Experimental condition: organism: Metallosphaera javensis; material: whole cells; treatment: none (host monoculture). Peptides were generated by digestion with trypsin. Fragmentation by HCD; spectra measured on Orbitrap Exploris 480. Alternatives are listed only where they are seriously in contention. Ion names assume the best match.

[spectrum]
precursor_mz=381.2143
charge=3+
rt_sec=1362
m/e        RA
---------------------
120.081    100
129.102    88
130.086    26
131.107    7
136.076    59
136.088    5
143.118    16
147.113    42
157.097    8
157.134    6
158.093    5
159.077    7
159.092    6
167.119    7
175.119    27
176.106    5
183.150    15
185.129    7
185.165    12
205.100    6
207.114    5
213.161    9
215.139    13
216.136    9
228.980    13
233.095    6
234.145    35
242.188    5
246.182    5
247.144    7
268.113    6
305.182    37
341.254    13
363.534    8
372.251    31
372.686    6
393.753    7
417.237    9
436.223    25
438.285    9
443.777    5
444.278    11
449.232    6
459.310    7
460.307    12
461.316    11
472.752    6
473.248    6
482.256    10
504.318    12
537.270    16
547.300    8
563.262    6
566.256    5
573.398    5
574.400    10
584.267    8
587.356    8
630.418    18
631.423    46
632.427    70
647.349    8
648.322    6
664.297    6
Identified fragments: 129.102 -> y1-H2O, 130.086 -> y1-NH3, 136.076 -> imm. Y, 147.113 -> y1, 216.136 -> y2-H2O, 234.145 -> y2, 242.188 -> b2, 305.182 -> y3, 341.254 -> b3, 436.223 -> y4, 504.318 -> b4, 537.270 -> y5, 587.356 -> b5-H2O
Top candidate: KIVYTTMASK
Est. probability: 99%
Chemical formula: C51H88N12O15S; Calculated monoisotopic mass: 1140.6213 Da; Cleavages seen: 8 of 9; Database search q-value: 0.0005